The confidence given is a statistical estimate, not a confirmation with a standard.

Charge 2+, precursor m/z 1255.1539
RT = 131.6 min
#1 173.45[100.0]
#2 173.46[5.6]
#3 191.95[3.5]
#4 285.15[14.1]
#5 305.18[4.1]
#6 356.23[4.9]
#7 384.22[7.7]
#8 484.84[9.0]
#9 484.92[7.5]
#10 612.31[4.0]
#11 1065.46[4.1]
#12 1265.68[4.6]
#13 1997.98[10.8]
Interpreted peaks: b_3 = 285.15 | y_3 = 305.18 | a_4 = 356.23 | b_4 = 384.22 | y_19 = 1997.98
Peptide candidates:
1. GINVKPTFEEFDGYPALAAALSAK (60%)

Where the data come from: Sample conditions: material: cell lysate; treatment: vehicle (DMSO); time: 4 h. The protein sample was treated with trypsin for digestion. Instrument | Orbitrap Fusion.